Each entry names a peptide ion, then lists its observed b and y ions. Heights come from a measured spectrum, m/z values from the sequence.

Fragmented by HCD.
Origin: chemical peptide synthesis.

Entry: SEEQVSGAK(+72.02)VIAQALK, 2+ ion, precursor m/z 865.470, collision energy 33
147.113; 190 y1
217.082; 393 b2
260.197; 79 y2
331.234; 137 y3
346.124; 233 b3
459.293; 138 y4
474.183; 300 b4
530.330; 331 y5
573.251; 124 b5
643.414; 216 y6
742.482; 167 y7
942.598; 145 y8
1013.635; 66 y9
1070.657; 367 y10
1157.689; 999 y11
1256.757; 358 y12
1384.816; 40 y13

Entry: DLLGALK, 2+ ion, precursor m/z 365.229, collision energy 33
147.113; 505 y1
229.118; 999 b2
260.197; 927 y2
342.202; 21 b3
388.255; 270 y4
399.224; 24 b4
470.261; 80 b5
501.340; 439 y5

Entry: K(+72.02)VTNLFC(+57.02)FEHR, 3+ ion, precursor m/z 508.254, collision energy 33
175.119; 818 y1
201.123; 191 b3^2+
258.145; 91 b4^2+
294.648; 59 y4^2+
300.192; 399 b2
312.178; 999 y2
401.239; 231 b3
441.220; 504 y3
515.282; 407 b4
588.289; 947 y4
628.366; 880 b5
775.435; 115 b6

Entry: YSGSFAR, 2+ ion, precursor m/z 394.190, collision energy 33
175.119; 999 y1
246.156; 64 y2
251.103; 61 b2
393.224; 59 y3
395.156; 56 b4
480.257; 62 y4

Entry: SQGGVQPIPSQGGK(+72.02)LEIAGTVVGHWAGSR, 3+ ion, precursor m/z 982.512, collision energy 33
175.119; 979 y1
216.098; 477 b2
273.119; 173 b3
330.141; 322 b4
390.210; 249 y4
429.209; 382 b5
557.268; 199 b6
576.289; 352 y5
713.348; 235 y6
770.369; 498 y7
869.438; 807 y8
905.484; 248 y17^2+
951.489; 312 b10
1090.066; 655 y21^2+
1126.575; 716 y11
1197.612; 999 y12
1310.696; 530 y13
1439.739; 417 y14
1552.823; 298 y15

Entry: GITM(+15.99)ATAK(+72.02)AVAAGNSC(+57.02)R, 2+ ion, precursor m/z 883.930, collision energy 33
171.113; 426 b2
175.119; 887 y1
272.160; 999 b3
490.233; 388 b5
591.281; 416 b6
593.246; 432 y5
662.318; 446 b7

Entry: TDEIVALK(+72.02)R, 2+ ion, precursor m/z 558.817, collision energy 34
175.119; 346 y1
217.082; 570 b2
329.716; 13 y5^2+
346.124; 581 b3
375.235; 75 y2
459.209; 71 b4
488.319; 165 y3
559.356; 861 y4
658.425; 999 y5
771.509; 328 y6
900.551; 267 y7
1015.578; 54 y8

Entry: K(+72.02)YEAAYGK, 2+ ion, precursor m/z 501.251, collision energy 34
147.113; 339 y1
204.134; 865 y2
364.187; 250 b2
367.198; 756 y3
401.193; 17 y7^2+
438.235; 373 y4
493.229; 266 b3
509.272; 481 y5
564.266; 74 b4
635.304; 49 b5
638.314; 999 y6
801.378; 762 y7
855.388; 16 b7

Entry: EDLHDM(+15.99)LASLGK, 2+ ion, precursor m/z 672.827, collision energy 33
147.113; 685 y1
204.134; 999 y2
245.077; 217 b2
317.218; 660 y3
404.250; 247 y4
475.287; 160 y5
494.250; 407 y9^2+
495.220; 103 b4
514.721; 33 b9^2+
550.792; 222 y10^2+
588.372; 88 y6
608.306; 41 y11^2+
610.247; 187 b5
735.407; 98 y7
757.282; 138 b6
850.434; 305 y8
870.366; 122 b7
941.403; 134 b8
987.493; 113 y9
1028.435; 137 b9

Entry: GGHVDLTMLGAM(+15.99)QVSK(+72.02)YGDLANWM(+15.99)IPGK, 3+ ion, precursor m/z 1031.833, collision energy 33
147.113; 183 y1
204.134; 161 y2
252.109; 75 b3
301.187; 999 y3
414.271; 125 y4
579.289; 132 b6
680.336; 111 b7
811.377; 208 b8
861.429; 74 y7
924.461; 258 b9
932.466; 114 y8
981.482; 82 b10
1045.550; 75 y9
1052.519; 227 b11
1217.598; 218 y11
1426.682; 86 b14
1667.810; 107 y14

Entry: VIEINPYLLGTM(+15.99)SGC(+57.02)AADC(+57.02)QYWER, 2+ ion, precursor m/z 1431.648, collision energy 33
175.119; 481 y1
213.160; 761 b2
304.162; 172 y2
342.202; 999 b3
455.286; 150 b4
490.241; 299 y3
569.329; 94 b5
653.304; 181 y4
781.363; 78 y5
829.445; 87 b7

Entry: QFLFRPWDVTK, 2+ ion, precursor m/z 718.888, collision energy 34
147.113; 516 y1
248.160; 622 y2
276.134; 209 b2
347.229; 265 y3
389.218; 143 b3
462.256; 79 y4
545.777; 27 b8^2+
581.324; 45 y9^2+
595.311; 38 b9^2+
645.835; 32 b10^2+
654.859; 25 y10^2+
692.388; 107 b5
745.388; 123 y6
901.489; 96 y7
975.520; 43 b7
1048.557; 272 y8
1090.547; 999 b8
1161.641; 434 y9
1189.615; 133 b9
1290.663; 147 b10
1308.710; 159 y10

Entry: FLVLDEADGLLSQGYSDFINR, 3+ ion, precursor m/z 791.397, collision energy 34
175.119; 217 y1
261.160; 465 b2
289.162; 170 y2
360.228; 168 b3
376.190; 34 y6^2+
402.246; 103 y3
473.312; 33 b4
549.314; 400 y4
588.339; 34 b5
664.341; 179 y5
717.382; 27 b6
751.373; 516 y6
788.419; 38 b7
914.437; 307 y7
960.467; 216 b9
971.458; 999 y8
1073.551; 107 b10
1099.517; 215 y9
1186.549; 498 y10
1299.633; 141 y11
1469.738; 19 y13
1584.765; 26 y14